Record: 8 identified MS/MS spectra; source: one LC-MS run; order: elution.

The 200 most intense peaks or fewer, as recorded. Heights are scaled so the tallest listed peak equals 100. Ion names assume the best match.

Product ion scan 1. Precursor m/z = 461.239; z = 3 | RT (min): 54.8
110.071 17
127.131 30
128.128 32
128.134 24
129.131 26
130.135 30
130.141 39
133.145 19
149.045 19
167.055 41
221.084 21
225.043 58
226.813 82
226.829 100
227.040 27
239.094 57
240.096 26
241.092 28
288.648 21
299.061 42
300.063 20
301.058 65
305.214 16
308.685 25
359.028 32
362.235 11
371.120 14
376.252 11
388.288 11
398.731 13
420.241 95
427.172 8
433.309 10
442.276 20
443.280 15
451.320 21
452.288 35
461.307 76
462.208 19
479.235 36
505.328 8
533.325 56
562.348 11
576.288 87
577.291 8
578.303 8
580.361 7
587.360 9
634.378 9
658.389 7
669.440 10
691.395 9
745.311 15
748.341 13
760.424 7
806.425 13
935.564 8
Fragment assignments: tag reporter at 127.131; tag reporter at 128.128; tag reporter at 128.134; tag reporter at 129.131; tag reporter at 130.135; tag reporter at 130.141; tag reporter at 133.145; y5^2+ at 288.648; whole tag at 305.214; b1 at 420.241; y4 at 479.235; a2 at 505.328; b2 at 533.325; y5 at 576.288; y5 isotope at 577.291; b3 at 634.378; b4 at 691.395; y7 at 748.341; b5 at 806.425
Candidate peptides:
1. [TMTpro]-DLTGDPW[Trp->Kynurenin]GGR	fairly confident, 85%
Modified residues: a TMTpro tag on the N-terminus and oxidation to kynurenine on W7
Matched intensity: 36%
Precursor neutral mass: 1380.695 Da
Order taken from the database: W7-R10

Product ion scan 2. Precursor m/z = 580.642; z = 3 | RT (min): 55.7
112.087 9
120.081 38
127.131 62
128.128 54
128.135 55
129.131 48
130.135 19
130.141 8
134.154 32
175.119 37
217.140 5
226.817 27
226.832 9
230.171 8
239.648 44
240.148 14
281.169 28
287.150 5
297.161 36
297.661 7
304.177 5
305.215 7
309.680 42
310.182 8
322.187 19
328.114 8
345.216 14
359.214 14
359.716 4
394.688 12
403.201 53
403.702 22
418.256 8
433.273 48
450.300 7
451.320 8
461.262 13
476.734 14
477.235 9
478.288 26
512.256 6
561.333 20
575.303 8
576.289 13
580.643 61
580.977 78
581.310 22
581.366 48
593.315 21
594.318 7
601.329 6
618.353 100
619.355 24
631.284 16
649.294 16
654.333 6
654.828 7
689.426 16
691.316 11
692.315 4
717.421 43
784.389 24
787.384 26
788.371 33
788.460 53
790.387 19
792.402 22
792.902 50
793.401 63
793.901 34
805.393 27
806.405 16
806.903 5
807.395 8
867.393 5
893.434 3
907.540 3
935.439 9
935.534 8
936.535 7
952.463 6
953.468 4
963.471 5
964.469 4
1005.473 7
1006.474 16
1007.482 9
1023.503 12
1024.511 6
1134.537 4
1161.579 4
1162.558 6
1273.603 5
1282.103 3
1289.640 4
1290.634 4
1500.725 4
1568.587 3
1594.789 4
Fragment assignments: immonium R-NH3 at 112.087; immonium F at 120.081; tag reporter at 127.131; tag reporter at 128.128; tag reporter at 128.135; tag reporter at 129.131; tag reporter at 130.135; tag reporter at 130.141; tag reporter at 134.154; y1 at 175.119; y3^2+ at 239.648; y3^2+ isotope at 240.148; y4^2+ at 297.161; y4^2+ isotope at 297.661; int. FR at 304.177; whole tag at 305.215; int. PN[Deamidated]D at 328.114; y6-NH3^2+ at 394.688; y6^2+ at 403.201; y6^2+ isotope at 403.702; b1 at 433.273; y3-NH3 at 461.262; y7^2+ at 476.734; y7^2+ isotope at 477.235; y3 at 478.288; y8^2+ at 512.256; b2 at 561.333; y4-H2O at 575.303; y4-NH3 at 576.289; parent^3+ at 580.643; parent^3+ isotope at 580.977; parent^3+ 2nd isotope at 581.310; y4 at 593.315; y4 isotope at 594.318; b3-NH3 at 601.329; b3 at 618.353; b3 isotope at 619.355; int. PN[Deamidated]DFR at 631.284; y11^2+ at 654.333; a4 at 689.426; y5-NH3 at 691.316; y5-NH3 isotope at 692.315; b4 at 717.421; y6-H2O at 787.384; y6-NH3 at 788.371; b5 at 788.460; y6 at 805.393; y7-NH3 at 935.439; b6 at 935.534; b6 isotope at 936.535; y7 at 952.463; y7 isotope at 953.468; y8-NH3 at 1006.474; y8-NH3 isotope at 1007.482; y8 at 1023.503; y8 isotope at 1024.511; y10-H2O at 1161.579; y10-NH3 at 1162.558; y11-H2O at 1289.640; y11-NH3 at 1290.634
Candidate peptides:
1. [TMTpro]-QQGVAFPN[Deamidated]DFRR	confident, 99%
Modified residues: a TMTpro tag on the N-terminus and deamidation on N8
Matched intensity: 71%
Precursor neutral mass: 1738.904 Da
Order taken from the database: P7-N8, F10-R11

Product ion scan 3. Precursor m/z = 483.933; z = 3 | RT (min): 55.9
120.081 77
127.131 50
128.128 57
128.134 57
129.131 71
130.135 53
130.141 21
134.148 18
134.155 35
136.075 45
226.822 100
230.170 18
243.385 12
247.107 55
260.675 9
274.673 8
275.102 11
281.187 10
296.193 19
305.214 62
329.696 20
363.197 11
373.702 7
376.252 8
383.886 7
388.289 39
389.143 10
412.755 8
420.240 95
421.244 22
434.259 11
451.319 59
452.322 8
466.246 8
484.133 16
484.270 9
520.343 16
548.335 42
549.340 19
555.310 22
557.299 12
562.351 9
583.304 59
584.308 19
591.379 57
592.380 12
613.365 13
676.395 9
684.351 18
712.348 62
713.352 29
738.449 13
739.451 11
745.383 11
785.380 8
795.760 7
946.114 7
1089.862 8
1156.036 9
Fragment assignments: immonium F at 120.081; tag reporter at 127.131; tag reporter at 128.128; tag reporter at 128.134; tag reporter at 129.131; tag reporter at 130.135; tag reporter at 130.141; tag reporter at 134.148; tag reporter at 134.155; immonium Y at 136.075; y2^2+ at 260.675; y3^2+ at 296.193; whole tag at 305.214; b1 at 420.240; b1 isotope at 421.244; y1 at 451.319; y1 isotope at 452.322; y2 at 520.343; a2 at 555.310; b2 at 583.304; b2 isotope at 584.308; y3 at 591.379; y3 isotope at 592.380; a3 at 684.351; b3 at 712.348; b3 isotope at 713.352; y4 at 738.449; y4 isotope at 739.451
Candidate peptides:
1. [TMTpro]-DYEFAS[Dehydrated]K[TMTpro]	fairly confident, 90%
Modified residues: a TMTpro tag on the N-terminus, dehydration on S6 and a TMTpro tag on K7
Matched intensity: 67%
Precursor neutral mass: 1448.777 Da
Order taken from the database: none

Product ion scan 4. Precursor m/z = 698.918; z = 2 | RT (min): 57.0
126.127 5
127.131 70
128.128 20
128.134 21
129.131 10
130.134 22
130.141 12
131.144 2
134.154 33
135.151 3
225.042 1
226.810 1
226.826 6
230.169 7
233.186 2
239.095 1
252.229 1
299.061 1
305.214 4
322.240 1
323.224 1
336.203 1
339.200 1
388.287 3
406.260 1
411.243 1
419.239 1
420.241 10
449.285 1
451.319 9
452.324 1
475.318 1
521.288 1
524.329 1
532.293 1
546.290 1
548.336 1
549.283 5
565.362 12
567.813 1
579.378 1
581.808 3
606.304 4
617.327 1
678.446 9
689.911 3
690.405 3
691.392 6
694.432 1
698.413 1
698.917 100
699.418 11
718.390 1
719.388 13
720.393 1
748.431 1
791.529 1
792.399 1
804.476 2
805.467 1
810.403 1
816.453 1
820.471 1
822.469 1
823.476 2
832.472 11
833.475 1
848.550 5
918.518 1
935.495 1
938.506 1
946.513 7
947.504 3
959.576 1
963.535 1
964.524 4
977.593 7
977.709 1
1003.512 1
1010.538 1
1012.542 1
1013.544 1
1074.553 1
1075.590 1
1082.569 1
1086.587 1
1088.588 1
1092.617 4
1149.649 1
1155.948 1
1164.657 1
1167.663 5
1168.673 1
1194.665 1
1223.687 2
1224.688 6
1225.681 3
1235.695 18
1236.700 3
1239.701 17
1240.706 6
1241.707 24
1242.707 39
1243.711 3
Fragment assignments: tag reporter at 126.127; tag reporter at 127.131; tag reporter at 128.128; tag reporter at 128.134; tag reporter at 129.131; tag reporter at 130.134; tag reporter at 130.141; tag reporter at 131.144; tag reporter at 134.154; tag reporter at 135.151; whole tag at 305.214; b1 at 420.241; y1 at 451.319; y1 isotope at 452.324; a2 at 521.288; y2-NH3 at 548.336; b2 at 549.283; y2 at 565.362; b3 at 606.304; y3 at 678.446; parent-H2O^2+ at 689.911; parent-NH3^2+ at 690.405; a4 at 691.392; parent^2+ at 698.917; parent^2+ isotope at 699.418; b4 at 719.388; b4 isotope at 720.393; y4 at 791.529; a5 at 804.476; b5 at 832.472; b5 isotope at 833.475; y5 at 848.550; a6 at 918.518; b6 at 946.513; y6-H2O at 959.576; y6 at 977.593
Candidate peptides:
1. [TMTpro]-DEGLLNK[TMTpro]	confident, 99%
Modified residues: a TMTpro tag on the N-terminus and a TMTpro tag on K7
Matched intensity: 69%
Precursor neutral mass: 1395.821 Da
Peptide ends: one end was not made by the enzyme
Order taken from the database: none

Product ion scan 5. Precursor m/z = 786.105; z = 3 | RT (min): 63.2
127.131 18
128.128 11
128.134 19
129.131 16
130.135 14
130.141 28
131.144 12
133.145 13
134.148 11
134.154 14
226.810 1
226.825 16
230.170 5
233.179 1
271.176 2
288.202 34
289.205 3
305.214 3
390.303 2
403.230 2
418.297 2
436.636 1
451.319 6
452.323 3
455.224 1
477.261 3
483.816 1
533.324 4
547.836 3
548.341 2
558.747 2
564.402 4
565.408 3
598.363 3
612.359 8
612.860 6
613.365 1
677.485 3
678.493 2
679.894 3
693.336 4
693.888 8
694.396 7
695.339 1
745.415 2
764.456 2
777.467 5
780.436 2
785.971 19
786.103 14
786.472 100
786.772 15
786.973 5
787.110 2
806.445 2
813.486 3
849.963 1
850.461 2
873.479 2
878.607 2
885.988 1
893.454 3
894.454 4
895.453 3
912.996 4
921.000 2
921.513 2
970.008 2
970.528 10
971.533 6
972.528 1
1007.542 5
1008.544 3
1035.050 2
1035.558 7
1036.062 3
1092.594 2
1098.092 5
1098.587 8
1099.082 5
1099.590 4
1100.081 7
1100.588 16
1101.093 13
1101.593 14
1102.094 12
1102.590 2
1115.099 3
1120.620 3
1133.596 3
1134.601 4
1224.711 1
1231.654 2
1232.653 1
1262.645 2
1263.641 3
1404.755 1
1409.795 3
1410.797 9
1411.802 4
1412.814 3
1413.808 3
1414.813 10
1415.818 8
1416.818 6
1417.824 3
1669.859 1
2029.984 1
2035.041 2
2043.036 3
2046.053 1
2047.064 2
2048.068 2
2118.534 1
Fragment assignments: tag reporter at 127.131; tag reporter at 128.128; tag reporter at 128.134; tag reporter at 129.131; tag reporter at 130.135; tag reporter at 130.141; tag reporter at 131.144; tag reporter at 133.145; tag reporter at 134.148; tag reporter at 134.154; y2-NH3 at 271.176; y2 at 288.202; y2 isotope at 289.205; whole tag at 305.214; a1 at 390.303; y3 at 403.230; b1 at 418.297; int. PQSAA at 455.224; y9-NH3^2+ at 477.261; b2 at 533.324; b4^2+ at 547.836; b4^2+ isotope at 548.341; b5^2+ at 612.359; b5^2+ isotope at 612.860; b5^2+ 2nd isotope at 613.365; b6^2+ at 693.888; b6^2+ isotope at 694.396; y7 at 745.415; parent-NH3^3+ at 780.436; parent^3+ at 786.103; b8^2+ at 806.445; b9^2+ at 849.963; b9^2+ isotope at 850.461; y8 at 873.479; b11^2+ at 921.000; y14^2+ at 970.008; y9 at 970.528; y9 isotope at 971.533; b13^2+ at 1035.050; y10 at 1133.596; y10 isotope at 1134.601; y11 at 1262.645; y11 isotope at 1263.641
Candidate peptides:
1. [TMTpro]-IDK[TMTpro]EEYPQSAAIDLR	confident, 99%
Modified residues: a TMTpro tag on the N-terminus and a TMTpro tag on K3
Matched intensity: 43%
Precursor neutral mass: 2355.293 Da
Peptide ends: one end was not made by the enzyme
Order taken from the database: K3-E4, L14-R15

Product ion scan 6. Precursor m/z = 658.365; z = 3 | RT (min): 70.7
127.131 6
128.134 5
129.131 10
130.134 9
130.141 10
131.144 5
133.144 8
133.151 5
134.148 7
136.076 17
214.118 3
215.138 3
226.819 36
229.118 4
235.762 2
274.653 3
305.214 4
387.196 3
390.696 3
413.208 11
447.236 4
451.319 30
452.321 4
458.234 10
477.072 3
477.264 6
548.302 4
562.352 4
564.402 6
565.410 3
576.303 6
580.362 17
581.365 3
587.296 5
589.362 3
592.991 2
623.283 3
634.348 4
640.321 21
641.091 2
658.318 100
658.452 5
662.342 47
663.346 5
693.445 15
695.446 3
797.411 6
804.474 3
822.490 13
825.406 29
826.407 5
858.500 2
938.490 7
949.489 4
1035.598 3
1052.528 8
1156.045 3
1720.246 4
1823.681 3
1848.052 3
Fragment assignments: tag reporter at 127.131; tag reporter at 128.134; tag reporter at 129.131; tag reporter at 130.134; tag reporter at 130.141; tag reporter at 131.144; tag reporter at 133.144; tag reporter at 133.151; tag reporter at 134.148; immonium Y at 136.076; int. NV at 214.118; int. VE at 229.118; whole tag at 305.214; y1 at 451.319; y1 isotope at 452.321; b2 at 477.264; b3 at 548.302; y2-H2O at 562.352; y2 at 580.362; y2 isotope at 581.365; a4 at 634.348; b4 at 662.342; b4 isotope at 663.346; y3 at 693.445; a5 at 797.411; y4-H2O at 804.474; y4 at 822.490; b5 at 825.406; b5 isotope at 826.407; b6 at 938.490; y6 at 1035.598; b7 at 1052.528
Candidate peptides:
1. [TMTpro]-GDANYLNVELEK[TMTpro]	confident, 99%
Modified residues: a TMTpro tag on the N-terminus and a TMTpro tag on K12
Matched intensity: 54%
Precursor neutral mass: 1972.073 Da
Peptide ends: one end was not made by the enzyme
Order taken from the database: G1-D2

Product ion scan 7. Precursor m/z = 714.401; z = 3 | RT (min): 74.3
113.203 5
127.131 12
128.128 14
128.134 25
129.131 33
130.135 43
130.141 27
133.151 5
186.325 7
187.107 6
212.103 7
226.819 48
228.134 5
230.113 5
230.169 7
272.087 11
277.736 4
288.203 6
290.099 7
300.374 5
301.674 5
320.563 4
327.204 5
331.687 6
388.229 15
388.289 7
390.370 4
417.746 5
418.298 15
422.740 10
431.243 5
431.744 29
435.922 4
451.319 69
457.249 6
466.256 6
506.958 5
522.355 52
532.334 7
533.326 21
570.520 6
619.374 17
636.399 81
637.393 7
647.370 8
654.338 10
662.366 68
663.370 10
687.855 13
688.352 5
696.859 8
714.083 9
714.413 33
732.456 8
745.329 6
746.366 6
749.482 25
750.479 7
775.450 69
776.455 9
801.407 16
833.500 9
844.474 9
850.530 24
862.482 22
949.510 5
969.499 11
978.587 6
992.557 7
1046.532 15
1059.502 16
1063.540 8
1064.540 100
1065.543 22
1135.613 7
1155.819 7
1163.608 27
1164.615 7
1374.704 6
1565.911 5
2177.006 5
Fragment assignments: tag reporter at 127.131; tag reporter at 128.128; tag reporter at 128.134; tag reporter at 129.131; tag reporter at 130.135; tag reporter at 130.141; tag reporter at 133.151; int. QT-H2O at 212.103; int. VQ at 228.134; int. QT at 230.113; int. SSD-H2O at 272.087; int. SSD at 290.099; b1 at 418.298; y1 at 451.319; y2 at 522.355; b2 at 533.326; y3-NH3 at 619.374; y3 at 636.399; b3 at 662.366; b3 isotope at 663.370; y4-NH3 at 732.456; y4 at 749.482; y4 isotope at 750.479; b4 at 775.450; b4 isotope at 776.455; y5-NH3 at 833.500; b5-H2O at 844.474; y5 at 850.530; b5 at 862.482; b6 at 949.510; y6 at 978.587; b7-H2O at 1046.532; b7 at 1064.540; b7 isotope at 1065.543; a8 at 1135.613; b8 at 1163.608; b8 isotope at 1164.615; b10-H2O at 1374.704
Candidate peptides:
1. [TMTpro]-IDQ[Deamidated]LSSDVQTLNAK[TMTpro]	confident, 99%
Modified residues: a TMTpro tag on the N-terminus, deamidation on Q3 and a TMTpro tag on K14
Matched intensity: 69%
Precursor neutral mass: 2140.181 Da
Order taken from the database: none

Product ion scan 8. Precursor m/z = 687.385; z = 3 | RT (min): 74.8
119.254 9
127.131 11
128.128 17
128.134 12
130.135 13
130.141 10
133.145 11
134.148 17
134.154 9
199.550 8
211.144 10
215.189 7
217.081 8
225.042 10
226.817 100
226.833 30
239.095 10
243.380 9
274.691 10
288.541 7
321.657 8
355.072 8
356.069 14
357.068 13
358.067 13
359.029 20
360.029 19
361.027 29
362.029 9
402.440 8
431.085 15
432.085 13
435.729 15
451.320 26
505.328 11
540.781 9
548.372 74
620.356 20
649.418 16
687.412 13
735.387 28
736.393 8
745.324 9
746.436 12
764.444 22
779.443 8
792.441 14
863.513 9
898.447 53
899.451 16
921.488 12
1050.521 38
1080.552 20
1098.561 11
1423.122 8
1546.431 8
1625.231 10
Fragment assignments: tag reporter at 127.131; tag reporter at 128.128; tag reporter at 128.134; tag reporter at 130.135; tag reporter at 130.141; tag reporter at 133.145; tag reporter at 134.148; tag reporter at 134.154; int. DT at 217.081; y2^2+ at 274.691; y1 at 451.320; b2 at 505.328; y2 at 548.372; b3 at 620.356; y3 at 649.418; b4 at 735.387; b4 isotope at 736.393; y4-H2O at 746.436; y4 at 764.444; y5 at 863.513; b5 at 898.447; b5 isotope at 899.451; b7-H2O at 1080.552; b7 at 1098.561
Candidate peptides:
1. [TMTpro]-SLDN[Deamidated]YISVVDTPK[TMTpro]	confident, 99%
Modified residues: a TMTpro tag on the N-terminus, deamidation on N4 and a TMTpro tag on K13
Matched intensity: 47%
Precursor neutral mass: 2059.133 Da
Order taken from the database: S1-L2, I6-S7

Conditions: The digest was prepared with trypsin. MS used: Orbitrap Fusion Lumos.